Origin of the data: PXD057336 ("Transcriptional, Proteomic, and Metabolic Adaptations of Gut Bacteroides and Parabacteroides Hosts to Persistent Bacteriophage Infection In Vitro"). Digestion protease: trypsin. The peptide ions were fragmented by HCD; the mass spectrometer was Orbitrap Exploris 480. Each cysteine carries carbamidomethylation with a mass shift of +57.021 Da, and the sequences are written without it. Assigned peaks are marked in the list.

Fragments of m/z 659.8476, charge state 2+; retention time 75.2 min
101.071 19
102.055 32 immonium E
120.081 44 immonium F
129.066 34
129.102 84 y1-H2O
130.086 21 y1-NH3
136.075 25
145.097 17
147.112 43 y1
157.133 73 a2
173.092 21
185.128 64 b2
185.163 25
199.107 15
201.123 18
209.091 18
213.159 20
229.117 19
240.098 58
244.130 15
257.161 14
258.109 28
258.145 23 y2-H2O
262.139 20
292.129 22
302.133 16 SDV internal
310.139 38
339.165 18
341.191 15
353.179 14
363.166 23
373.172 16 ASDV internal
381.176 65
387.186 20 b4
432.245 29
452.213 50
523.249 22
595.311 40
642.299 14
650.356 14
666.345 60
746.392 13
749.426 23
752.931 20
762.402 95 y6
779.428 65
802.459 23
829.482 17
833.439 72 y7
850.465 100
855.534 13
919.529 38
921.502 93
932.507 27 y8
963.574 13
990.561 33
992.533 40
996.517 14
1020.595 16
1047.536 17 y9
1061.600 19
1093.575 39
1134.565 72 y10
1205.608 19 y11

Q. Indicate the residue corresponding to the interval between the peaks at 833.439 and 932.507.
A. The separation is 99.068, consistent with valine (V) at residue mass 99.068.

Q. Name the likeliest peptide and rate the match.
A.
1) LASDVAPFLEEK 99%
Probable second peptide in the scan: EQVEEEATAAGIVDM[Oxidation]IKK, charge 3, m/z 659.67; its peaks: b2 258.109, y5 650.356, y6 749.426, y8 919.529, y9 990.561, y10 1061.600